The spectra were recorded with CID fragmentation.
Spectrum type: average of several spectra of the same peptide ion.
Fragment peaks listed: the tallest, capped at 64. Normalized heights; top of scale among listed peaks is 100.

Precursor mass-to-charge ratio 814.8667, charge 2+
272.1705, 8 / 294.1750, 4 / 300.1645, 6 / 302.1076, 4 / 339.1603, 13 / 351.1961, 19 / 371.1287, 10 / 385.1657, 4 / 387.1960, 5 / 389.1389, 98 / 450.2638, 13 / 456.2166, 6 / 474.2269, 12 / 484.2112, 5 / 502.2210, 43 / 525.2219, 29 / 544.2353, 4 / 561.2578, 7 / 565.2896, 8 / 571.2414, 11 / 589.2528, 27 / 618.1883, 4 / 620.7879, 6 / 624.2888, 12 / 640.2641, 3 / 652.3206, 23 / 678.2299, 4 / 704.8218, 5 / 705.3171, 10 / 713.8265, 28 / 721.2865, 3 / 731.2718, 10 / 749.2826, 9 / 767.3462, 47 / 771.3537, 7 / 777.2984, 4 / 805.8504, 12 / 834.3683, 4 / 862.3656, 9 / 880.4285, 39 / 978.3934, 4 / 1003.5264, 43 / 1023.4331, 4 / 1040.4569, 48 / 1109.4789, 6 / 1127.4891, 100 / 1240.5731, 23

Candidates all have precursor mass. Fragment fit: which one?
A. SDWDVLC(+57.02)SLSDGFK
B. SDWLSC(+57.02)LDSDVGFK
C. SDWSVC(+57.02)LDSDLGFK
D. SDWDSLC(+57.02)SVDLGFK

SDWLSC(+57.02)LDSDVGFK, listed as B.

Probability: 99%
What each peak is:
  272.1705 int. WL-CO
  294.1750 y2
  300.1645 int. WL
  302.1076 int. DW
  351.1961 y3
  371.1287 b3-H2O
  387.1960 int. WLS
  389.1389 b3
  450.2638 y4
  474.2269 a4
  484.2112 b4-H2O
  502.2210 b4
  561.2578 a5
  565.2896 y5
  571.2414 b5-H2O
  589.2528 b5
  620.7879 y11 2+
  652.3206 y6
  704.8218 y12-H2O 2+
  705.3171 y12-NH3 2+
  713.8265 y12 2+
  721.2865 a6
  731.2718 b6-H2O
  749.2826 b6
  767.3462 y7
  805.8504 parent-H2O 2+
  834.3683 a7
  862.3656 b7
  880.4285 y8
  1023.4331 y9-NH3
  1040.4569 y9
  1109.4789 y10-H2O
  1127.4891 y10
  1240.5731 y11